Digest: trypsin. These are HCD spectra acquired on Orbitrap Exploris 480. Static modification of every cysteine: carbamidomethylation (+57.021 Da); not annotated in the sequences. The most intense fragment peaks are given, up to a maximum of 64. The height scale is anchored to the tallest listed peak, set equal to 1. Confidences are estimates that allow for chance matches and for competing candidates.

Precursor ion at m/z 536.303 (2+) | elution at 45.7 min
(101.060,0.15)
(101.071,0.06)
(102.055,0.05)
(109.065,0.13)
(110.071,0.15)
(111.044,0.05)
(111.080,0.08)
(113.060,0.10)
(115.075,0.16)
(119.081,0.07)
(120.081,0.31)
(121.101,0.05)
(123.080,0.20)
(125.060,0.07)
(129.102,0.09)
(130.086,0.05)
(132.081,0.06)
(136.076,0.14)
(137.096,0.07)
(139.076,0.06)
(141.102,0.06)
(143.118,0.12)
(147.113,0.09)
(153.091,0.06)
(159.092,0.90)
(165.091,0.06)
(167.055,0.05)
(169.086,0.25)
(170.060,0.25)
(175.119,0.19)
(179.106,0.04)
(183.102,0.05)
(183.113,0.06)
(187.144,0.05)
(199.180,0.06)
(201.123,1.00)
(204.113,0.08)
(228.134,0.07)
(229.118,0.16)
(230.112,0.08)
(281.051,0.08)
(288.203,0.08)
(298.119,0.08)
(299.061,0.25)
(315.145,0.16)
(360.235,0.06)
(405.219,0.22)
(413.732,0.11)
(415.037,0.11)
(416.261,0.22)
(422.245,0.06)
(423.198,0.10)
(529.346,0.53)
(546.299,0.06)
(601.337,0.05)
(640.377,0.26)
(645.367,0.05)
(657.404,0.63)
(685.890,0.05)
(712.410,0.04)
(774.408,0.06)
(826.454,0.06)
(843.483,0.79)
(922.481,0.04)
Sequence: DIWQLQLR, confident
Calculated monoisotopic mass: 1070.5873 Da
Bonds covered: 6 of 7
Fragment annotation:
101.071	immonium Q
159.092	immonium W
175.119	y1
201.123	a2
229.118	b2
288.203	y2
315.145	int(WQ)
413.732	y6-NH3^2
416.261	y3
422.245	y6^2
529.346	y4
640.377	y5-NH3
657.404	y5
826.454	y6-NH3
843.483	y6